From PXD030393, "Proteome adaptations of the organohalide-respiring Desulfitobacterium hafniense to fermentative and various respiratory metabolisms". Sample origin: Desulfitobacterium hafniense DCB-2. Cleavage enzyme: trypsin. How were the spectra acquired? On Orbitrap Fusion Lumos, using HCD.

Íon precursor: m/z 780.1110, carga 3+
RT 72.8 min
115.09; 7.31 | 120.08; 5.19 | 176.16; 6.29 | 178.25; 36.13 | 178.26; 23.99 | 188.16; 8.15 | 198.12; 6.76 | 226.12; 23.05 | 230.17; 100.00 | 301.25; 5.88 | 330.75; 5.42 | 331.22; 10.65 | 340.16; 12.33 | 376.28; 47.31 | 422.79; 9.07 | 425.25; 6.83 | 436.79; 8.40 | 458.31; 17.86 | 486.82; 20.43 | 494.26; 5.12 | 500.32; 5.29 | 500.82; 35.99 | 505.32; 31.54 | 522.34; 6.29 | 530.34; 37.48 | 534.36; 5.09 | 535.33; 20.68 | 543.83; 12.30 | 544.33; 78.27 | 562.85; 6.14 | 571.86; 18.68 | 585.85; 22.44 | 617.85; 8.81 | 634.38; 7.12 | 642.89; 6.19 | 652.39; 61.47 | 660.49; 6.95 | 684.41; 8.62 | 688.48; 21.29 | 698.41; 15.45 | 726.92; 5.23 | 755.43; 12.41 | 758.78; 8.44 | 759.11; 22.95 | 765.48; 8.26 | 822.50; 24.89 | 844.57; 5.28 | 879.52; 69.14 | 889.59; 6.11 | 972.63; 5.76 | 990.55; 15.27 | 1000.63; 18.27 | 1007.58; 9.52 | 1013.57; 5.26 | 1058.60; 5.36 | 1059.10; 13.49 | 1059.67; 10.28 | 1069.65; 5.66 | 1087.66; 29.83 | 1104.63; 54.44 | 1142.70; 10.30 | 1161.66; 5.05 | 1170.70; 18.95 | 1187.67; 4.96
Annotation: 376.28 y1, 505.32 y2, 652.39 y3, 765.48 y4, 822.50 y5, 879.52 y6, 1007.58 y7, 1104.63 y8, 331.22 b1, 688.48 b2, 436.79 b4++, 1000.63 b5, 500.82 b5++, 1087.66 b6, 544.33 b6++, 617.85 b7++, 634.38 y3-H2O, 990.55 y7-NH3, 1187.67 y9-CH4SO, 1069.65 b6-H2O, 535.33 b6-H2O++, 1170.70 b7-CH4SO, 660.49 a2, 972.63 a5, 1059.67 a6, 758.78 p-CH4SO+++, 198.12 internal PQ-CO, 226.12 internal PQ, 340.16 internal PQGG, 120.08 imm(F), 230.17 tag ion
Top candidate: (tmt)-TK(tmt)PSQSM(ox)PQGGIFEK(tmt)
Confidence: high
Modifications: a TMT 6/10/11-plex tag on the N-terminus, a TMT 6/10/11-plex tag on K2, oxidation on M7 and a TMT 6/10/11-plex tag on K15; Monoisotopic mass: 2337.2971 Da; Error: +6.0 ppm; Share of listed intensity explained: 66%; Bonds covered: 13 of 14; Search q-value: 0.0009; Taxon: Desulfitobacterium hafniense; Observed mass: 2337.311 Da; Order not shown by the fragments: P3-S4